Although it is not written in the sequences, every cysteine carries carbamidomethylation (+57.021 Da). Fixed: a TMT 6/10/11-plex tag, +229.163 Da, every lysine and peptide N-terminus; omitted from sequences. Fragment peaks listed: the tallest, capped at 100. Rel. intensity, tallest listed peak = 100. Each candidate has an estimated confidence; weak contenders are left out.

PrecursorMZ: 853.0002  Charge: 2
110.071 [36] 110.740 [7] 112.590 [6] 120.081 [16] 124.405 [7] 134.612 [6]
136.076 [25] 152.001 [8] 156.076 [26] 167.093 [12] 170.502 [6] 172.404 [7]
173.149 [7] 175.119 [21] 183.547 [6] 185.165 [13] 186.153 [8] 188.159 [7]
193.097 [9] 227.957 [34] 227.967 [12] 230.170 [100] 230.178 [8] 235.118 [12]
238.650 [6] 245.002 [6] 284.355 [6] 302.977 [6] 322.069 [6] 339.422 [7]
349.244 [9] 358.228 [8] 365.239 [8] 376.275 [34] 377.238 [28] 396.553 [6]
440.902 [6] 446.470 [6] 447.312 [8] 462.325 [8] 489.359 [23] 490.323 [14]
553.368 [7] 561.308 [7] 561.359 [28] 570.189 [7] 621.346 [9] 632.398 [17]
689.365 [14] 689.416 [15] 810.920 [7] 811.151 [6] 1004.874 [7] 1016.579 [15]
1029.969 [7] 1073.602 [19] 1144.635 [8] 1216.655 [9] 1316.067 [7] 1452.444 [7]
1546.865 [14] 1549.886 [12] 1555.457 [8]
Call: FLAAGPLEETAK
Probability: 99%
Chemical formula: C73[13C]8H131N15[15N]2O22
Explained intensity: 39%
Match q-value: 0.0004
Source protein: BRWD3 (BRWD3, Q9VC96)
Location: 23-34
Precursor neutral mass: 1703.986 Da
Stretches of unproven order: P6-T10
Annotated peaks: 120.081 -> imm F; 230.170 -> tag ion; 349.244 -> a1; 376.275 -> y1; 377.238 -> b1; 447.312 -> y2; 462.325 -> a2; 490.323 -> b2; 561.359 -> b3; 632.398 -> b4; 689.416 -> b5; 1016.579 -> y7; 1073.602 -> y8; 1144.635 -> y9

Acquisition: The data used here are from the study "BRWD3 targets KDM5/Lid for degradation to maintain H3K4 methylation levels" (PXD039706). Species of origin: Drosophila melanogaster. Recorded for this sample: material: embryos; time: 18-24 h after egg laying; extract: anti-HA immunoprecipitation; mixed conditions: BRWD3-HA IP and Oregon-R control IP, 3 replicates each. Digestion was done with trypsin. Instrument = Orbitrap Fusion; fragmentation = HCD.